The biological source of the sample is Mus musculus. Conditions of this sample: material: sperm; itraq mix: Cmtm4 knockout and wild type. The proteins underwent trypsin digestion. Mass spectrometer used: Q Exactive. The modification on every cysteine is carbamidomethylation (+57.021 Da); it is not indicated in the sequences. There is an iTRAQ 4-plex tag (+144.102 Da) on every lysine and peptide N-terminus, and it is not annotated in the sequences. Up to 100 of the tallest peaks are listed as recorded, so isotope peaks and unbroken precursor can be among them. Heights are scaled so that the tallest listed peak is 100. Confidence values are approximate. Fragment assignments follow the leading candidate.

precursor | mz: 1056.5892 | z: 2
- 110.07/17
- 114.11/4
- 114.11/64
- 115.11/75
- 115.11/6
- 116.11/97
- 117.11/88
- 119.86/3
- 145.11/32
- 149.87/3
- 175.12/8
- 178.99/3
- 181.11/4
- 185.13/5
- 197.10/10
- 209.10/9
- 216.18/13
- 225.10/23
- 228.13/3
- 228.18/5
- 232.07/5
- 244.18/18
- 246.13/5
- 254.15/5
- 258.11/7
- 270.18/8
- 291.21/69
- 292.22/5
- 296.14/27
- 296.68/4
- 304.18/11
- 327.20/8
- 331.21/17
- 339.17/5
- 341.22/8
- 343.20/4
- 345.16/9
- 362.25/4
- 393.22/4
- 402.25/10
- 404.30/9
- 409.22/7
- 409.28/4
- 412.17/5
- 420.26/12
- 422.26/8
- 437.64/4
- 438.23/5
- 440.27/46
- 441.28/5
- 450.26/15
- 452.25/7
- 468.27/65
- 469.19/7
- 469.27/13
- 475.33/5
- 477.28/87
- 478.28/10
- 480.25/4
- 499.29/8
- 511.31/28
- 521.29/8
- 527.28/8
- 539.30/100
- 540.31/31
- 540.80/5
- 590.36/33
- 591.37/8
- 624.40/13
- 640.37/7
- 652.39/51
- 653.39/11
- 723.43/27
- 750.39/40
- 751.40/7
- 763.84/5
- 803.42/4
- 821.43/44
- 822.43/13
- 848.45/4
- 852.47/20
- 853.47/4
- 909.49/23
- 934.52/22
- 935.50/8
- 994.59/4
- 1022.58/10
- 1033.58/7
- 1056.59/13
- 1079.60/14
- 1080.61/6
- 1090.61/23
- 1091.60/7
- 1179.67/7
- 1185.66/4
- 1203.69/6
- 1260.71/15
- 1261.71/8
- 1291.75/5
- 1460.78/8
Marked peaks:
mz,ion
110.07,immonium H
114.11,reporter
114.11,reporter
115.11,reporter
115.11,reporter
116.11,reporter
117.11,reporter
145.11,tag ion
181.11,HA-CO internal
185.13,AL internal
197.10,SH-CO internal
209.10,HA internal
216.18,a1+
225.10,SH internal
228.13,GLG internal
232.07,AC internal
244.18,b1+
258.11,AEG internal
270.18,LGV internal
291.21,y1+
292.22,y1+ isotope
296.14,SHA internal
327.20,GLGV internal
331.21,b2+
341.22,GVIA internal
345.16,IAC internal
393.22,HALA internal
402.25,y2-H2O+
409.22,SHAL internal
420.26,y2+
440.27,a3+
441.28,a3+ isotope
450.26,b3-H2O+
468.27,b3+
469.27,b3+ isotope
477.28,y3+
478.28,y3+ isotope
511.31,a4+
521.29,b4-H2O+
539.30,b4+
540.31,b4+ isotope
590.36,y4+
591.37,y4+ isotope
624.40,a5+
652.39,b5+
653.39,b5+ isotope
723.43,b6+
750.39,y5+
751.40,y5+ isotope
803.42,y6-H2O+
821.43,y6+
822.43,y6+ isotope
852.47,b7+
853.47,b7+ isotope
909.49,b8+
934.52,y7+
1022.58,b9+
1033.58,y8+
1056.59,precursor++
1079.60,b10+
1080.61,b10+ isotope
1090.61,y9+
1091.60,y9+ isotope
1203.69,y10+
1260.71,y11+
1261.71,y11+ isotope
1291.75,b12+
1460.78,y13+
Matches:
- VSHALAEGLGVIACIGEK [high]
Error: -0.7 ppm
Matched intensity: 89%
Protein's organism: Mus musculus
Neutral mass: 2111.164 Da